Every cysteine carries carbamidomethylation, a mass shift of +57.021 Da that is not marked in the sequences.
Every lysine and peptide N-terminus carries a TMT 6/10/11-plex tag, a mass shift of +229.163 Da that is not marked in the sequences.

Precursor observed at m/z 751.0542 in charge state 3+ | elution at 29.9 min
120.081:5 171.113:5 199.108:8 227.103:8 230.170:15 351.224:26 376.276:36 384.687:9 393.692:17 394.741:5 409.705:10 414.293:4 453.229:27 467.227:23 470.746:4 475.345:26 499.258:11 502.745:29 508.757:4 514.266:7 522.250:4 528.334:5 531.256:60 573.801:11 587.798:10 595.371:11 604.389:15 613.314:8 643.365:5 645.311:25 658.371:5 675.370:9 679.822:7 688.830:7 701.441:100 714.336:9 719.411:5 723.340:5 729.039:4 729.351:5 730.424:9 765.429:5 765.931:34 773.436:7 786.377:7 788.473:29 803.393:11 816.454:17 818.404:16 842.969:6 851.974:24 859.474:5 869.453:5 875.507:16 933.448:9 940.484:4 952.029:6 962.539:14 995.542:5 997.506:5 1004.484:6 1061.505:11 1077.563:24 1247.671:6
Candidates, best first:
1. M[+15.9949]HGGTGFAGIDSSSPEVK	0.98
Modified residues: oxidation on M1 | Chemical formula: C91[13C]8H157N23[15N]2O32S | Calculated monoisotopic mass: 2250.1356 Da | Precursor error: +2.3 ppm | Bond coverage: 14 of 17 | Protein match: Poly(rC) binding protein 1 (Pcbp1, A0A8I6AH91) | Location: 251-268 | Species: Rattus norvegicus | Measured neutral mass: 2250.141 Da
Peak assignments: y1 (376.276); y2 (475.345); y3 (604.389); y4 (701.441); y4++ (351.224); y5 (788.473); y5++ (394.741); y6 (875.507); y7 (962.539); y8 (1077.563); y10 (1247.671); y16++ (869.453); b2 (514.266); b5 (729.351); b6 (786.377); b6++ (393.692); b7 (933.448); b7++ (467.227); b8 (1004.484); b8++ (502.745); b9 (1061.505); b9++ (531.256); b10++ (587.798); b11++ (645.311); b12++ (688.830); b6-H2O++ (384.687); b8-CH4SO (940.484); b9-CH4SO (997.506); b9-H2O++ (522.250); b12-H2O++ (679.822); b13-H2O++ (723.340); int(GI) (171.113); int(PE-CO) (199.108); int(PE) (227.103); Imm-F (120.081); intact tag (230.170)

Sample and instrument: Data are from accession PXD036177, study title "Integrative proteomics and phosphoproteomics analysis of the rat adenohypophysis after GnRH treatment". Taxonomy: Rattus norvegicus. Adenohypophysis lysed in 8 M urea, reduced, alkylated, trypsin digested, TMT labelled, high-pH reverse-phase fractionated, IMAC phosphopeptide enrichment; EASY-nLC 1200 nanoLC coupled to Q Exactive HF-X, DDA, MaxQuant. Conditions of this sample: material: adenohypophysis; multiplexed conditions: negative control and GnRH (gonadorelin) treated. The proteins had been digested by trypsin. Tandem mass spectra were obtained by HCD.